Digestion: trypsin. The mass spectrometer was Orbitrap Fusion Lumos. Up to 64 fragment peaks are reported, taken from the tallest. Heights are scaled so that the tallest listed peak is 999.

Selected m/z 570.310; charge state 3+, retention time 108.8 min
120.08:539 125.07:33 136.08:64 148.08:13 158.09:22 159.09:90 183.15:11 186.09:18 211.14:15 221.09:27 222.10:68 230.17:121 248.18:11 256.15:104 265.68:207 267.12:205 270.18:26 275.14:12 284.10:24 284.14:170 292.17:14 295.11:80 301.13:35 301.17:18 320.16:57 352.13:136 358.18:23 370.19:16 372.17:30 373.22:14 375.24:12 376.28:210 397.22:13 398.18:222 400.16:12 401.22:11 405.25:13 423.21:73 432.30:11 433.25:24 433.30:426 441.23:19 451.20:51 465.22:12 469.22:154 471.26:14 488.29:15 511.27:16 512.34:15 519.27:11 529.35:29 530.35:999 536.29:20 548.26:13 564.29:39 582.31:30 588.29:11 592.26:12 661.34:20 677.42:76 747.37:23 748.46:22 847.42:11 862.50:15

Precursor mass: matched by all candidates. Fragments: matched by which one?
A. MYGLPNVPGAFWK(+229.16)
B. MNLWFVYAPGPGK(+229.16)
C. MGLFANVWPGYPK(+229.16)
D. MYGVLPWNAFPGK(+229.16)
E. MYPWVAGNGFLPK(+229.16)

D, which is MYGVLPWNAFPGK(+229.16). For the b and y ions, the match counts are 4 for A, 4 for B, 1 for C, 13 for D and 2 for E.

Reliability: firm, 99%
Peaks accounted for: y1 (376.28) | y2 (433.30) | y3 (530.35) | y3^2 (265.68) | y4 (677.42) | y5 (748.46) | y6 (862.50) | b2 (295.11) | b3 (352.13) | b4 (451.20) | b5 (564.29) | b6 (661.34) | b7 (847.42) | y3-18 (512.34) | a2 (267.12) | a4 (423.21) | a5 (536.29) | int NA-28 (158.09) | int LP-28 (183.15) | int NA (186.09) | int LP (211.14) | int YG (221.09) | int PW-28 (256.15) | int GVL (270.18) | int PW (284.14) | int WN (301.13) | int YGV (320.16) | int WNA (372.17) | int LPW (397.22) | int PWN (398.18) | int YGVL (433.25) | int PWNA (469.22) | int LPWN (511.27) | Imm-F (120.08) | Imm-Y (136.08) | Imm-W (159.09) | whole tag (230.17)